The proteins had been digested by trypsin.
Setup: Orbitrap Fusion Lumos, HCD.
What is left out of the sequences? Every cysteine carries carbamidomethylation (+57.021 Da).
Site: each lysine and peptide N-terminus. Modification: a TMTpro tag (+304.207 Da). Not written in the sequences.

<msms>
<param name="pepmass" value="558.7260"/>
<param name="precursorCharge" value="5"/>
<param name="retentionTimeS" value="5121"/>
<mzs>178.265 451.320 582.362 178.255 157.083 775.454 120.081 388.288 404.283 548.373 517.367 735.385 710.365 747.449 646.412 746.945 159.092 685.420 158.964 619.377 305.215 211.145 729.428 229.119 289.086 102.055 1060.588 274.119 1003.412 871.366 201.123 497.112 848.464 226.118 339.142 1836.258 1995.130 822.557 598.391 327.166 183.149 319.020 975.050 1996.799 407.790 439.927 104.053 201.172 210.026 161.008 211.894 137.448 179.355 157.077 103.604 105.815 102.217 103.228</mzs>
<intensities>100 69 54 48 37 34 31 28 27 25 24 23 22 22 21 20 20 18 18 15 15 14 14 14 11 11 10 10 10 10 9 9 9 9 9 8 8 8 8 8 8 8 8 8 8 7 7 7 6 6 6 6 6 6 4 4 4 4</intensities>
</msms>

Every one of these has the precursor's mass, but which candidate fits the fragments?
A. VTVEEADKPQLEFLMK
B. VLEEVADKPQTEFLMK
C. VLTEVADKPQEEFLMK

Choose B, VLEEVADKPQTEFLMK. A count of matched b and y ions gives 3 for A, 8 for B and 5 for C.

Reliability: 98%
Annotated peaks:
- imm. E, 102.055
- imm. M, 104.053
- imm. F, 120.081
- intact tag, 305.215
- PQT internal, 327.166
- b1, 404.283
- y1, 451.320
- b2, 517.367
- y2, 582.362
- ADK internal, 619.377
- b3, 646.412
- b8^2, 746.945
- b8^2+i, 747.449
- b4, 775.454
- b7, 1060.588